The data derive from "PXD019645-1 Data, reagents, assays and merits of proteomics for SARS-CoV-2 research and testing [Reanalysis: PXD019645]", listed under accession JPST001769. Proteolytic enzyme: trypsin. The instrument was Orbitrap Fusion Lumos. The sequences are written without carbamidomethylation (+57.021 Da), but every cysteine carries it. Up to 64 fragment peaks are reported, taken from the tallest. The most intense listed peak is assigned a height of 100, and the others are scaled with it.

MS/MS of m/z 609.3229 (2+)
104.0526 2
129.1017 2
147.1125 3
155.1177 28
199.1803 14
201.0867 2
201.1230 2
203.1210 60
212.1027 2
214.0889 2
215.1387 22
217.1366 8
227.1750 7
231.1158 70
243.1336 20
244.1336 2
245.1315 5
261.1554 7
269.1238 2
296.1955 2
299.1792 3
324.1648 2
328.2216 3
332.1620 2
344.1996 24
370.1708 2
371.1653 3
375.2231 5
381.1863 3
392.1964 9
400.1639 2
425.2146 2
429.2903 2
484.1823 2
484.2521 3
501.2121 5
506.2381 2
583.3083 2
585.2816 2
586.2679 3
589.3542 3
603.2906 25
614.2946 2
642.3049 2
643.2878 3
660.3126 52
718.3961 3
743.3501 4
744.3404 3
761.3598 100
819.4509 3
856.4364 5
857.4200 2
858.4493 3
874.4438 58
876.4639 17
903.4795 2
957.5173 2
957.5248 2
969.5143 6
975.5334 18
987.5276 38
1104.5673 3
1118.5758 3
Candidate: VMIITGPNMGGK
How sure: very strong
Modifications: none
Precursor error: +0.4 ppm
Share of listed intensity explained: 78%
Bonds covered: 10 of 11
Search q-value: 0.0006
Measured neutral mass: 1216.631 Da
Fragment matches: 104.0526 is immonium M; 129.1017 is y1-H2O; 147.1125 is y1; 199.1803 is internal-II-CO; 203.1210 is a2; 212.1027 is internal-PN; 215.1387 is internal-IT; 217.1366 is internal-MI-CO; 227.1750 is internal-II; 231.1158 is b2; 245.1315 is internal-MI; 261.1554 is y3; 269.1238 is internal-GPN; 328.2216 is internal-IIT; 344.1996 is b3; 370.1708 is internal-TGPN; 381.1863 is y8^2+; 392.1964 is y4; 400.1639 is internal-GPNM; 506.2381 is y5; 586.2679 is y6-NH3; 603.2906 is y6; 643.2878 is y7-NH3; 660.3126 is y7; 743.3501 is y8-H2O; 744.3404 is y8-NH3; 761.3598 is y8; 856.4364 is y9-H2O; 857.4200 is y9-NH3; 874.4438 is y9; 969.5143 is y10-H2O; 987.5276 is y10; 1118.5758 is y11